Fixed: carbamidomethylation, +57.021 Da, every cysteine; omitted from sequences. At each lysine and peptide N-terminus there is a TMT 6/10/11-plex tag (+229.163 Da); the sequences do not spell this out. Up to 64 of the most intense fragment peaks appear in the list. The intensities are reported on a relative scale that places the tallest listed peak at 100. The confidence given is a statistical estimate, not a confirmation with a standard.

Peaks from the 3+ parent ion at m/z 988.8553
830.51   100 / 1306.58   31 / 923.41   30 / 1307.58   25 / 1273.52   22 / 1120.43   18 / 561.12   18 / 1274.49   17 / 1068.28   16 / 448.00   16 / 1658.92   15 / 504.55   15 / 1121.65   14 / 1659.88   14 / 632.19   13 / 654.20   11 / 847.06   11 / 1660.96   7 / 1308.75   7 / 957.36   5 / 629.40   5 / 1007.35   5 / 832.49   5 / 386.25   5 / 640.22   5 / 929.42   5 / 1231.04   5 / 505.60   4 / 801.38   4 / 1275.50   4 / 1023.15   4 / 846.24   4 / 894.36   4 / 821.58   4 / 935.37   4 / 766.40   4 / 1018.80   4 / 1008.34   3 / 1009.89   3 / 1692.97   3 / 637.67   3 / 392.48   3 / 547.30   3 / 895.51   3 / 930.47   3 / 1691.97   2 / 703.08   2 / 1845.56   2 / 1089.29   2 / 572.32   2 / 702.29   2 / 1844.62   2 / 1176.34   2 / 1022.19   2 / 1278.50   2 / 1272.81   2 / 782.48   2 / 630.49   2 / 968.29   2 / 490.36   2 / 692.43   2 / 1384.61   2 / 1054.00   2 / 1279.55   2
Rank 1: TGLQHQIIWPCQPSCVPLDEK
Reliability: 99%
Chemical formula: C126[13C]8H212N32[15N]2O37S2; Calculated mass: 2963.5403 Da; Mass error: +1.3 ppm; Intensity explained: 73%; Bonds covered: 13 of 20; Protein: Arylsulfatase B (ARSB, P15848); Species: Homo sapiens; Observed mass: 2963.544 Da; Order not shown by the fragments: T1-Q4, P17-K21
Marked peaks:
y5+: 830.51
y6+: 929.42
y7+: 1089.29
y8+: 1176.34
y9+: 1273.52
y12+: 1658.92
y13+: 1844.62
y13++: 923.41
b4+: 629.40
b5+: 766.40
b6+: 894.36
b6++: 448.00
b7+: 1007.35
b7++: 504.55
b8+: 1120.43
b8++: 561.12
b9+: 1306.58
b9++: 654.20
b10++: 702.29
b11++: 782.48
b12++: 846.24
b16++: 1068.28
b4+ isotope: 630.49
b6+ isotope: 895.51
y6+ isotope: 930.47
b7+ isotope: 1008.34
y9+ isotope: 1274.49
b9+ isotope: 1307.58
y12+ isotope: 1659.88
y13+ isotope: 1845.56

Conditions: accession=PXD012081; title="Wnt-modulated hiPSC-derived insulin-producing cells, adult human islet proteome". The specimen is from Homo sapiens. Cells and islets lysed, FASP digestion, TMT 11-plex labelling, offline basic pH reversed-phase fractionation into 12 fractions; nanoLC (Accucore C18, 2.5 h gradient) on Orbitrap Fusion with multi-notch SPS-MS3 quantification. Sample conditions: run type: fraction series; material: hiPSC-derived pancreatic endocrine cells and adult pancreatic islets (mixed in TMT pool); extract: basic pH reversed-phase peptide fraction. Digestion protease: trypsin. MS2 spectra: CID, acquired on Orbitrap Fusion. Fragments were measured at unit resolution, so match them within 0.5 m/z.